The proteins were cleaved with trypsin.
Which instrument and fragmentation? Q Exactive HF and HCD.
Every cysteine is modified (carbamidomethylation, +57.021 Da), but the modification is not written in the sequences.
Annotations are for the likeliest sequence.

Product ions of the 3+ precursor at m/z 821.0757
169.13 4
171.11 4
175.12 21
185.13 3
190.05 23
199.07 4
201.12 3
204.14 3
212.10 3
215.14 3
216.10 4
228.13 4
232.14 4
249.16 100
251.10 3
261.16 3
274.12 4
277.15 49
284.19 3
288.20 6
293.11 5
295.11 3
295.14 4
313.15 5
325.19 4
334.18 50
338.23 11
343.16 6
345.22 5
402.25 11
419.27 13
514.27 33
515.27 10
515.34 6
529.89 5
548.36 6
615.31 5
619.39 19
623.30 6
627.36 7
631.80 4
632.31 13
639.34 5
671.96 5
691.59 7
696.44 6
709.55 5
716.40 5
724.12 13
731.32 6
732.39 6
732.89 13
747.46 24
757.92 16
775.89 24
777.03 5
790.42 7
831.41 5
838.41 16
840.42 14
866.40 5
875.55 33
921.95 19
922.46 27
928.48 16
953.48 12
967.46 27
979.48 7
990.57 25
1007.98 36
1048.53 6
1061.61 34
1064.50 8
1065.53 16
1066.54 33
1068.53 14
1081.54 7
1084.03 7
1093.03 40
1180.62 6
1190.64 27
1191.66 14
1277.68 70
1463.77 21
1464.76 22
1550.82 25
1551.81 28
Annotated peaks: 175.12 (y1 +R); 288.20 (y2 +I); 548.36 (y4 +FL); 619.39 (y5 +A); 747.46 (y6 +Q); 875.55 (y7 +K); 990.57 (y8 +D); 1061.61 (y9 +A); 1190.64 (y10 +E); 1277.68 (y11 +S); 639.34 (y11++); 1463.77 (y12 +W); 732.39 (y12++); 1550.82 (y13 +S); 775.89 (y13++); 840.42 (y14++ +E); 921.95 (y15++ +Y); 979.48 (y16++ +D); 1007.98 (y17++ +G); 1093.03 (y19++ +GL); 277.15 (b2 +YL); 334.18 (b3 +G); 831.41 (y14-H2O++); 1084.03 (y19-H2O++); 249.16 (a2); 171.11 (LG internal); 228.13 (GLG internal); 261.16 (FL internal); 274.12 (SW internal); 293.11 (YE internal); 343.16 (GLGD internal); 922.46 (y15++ isotope); 1551.81 (y13 isotope)
Plausible peptides:
* YLGLGDYESWSEADKQAFLIR (confidence 99%)
PTMs: none; Formula: C113H165N27O35; Precursor error: +3.7 ppm; Measured neutral mass: 2460.205 Da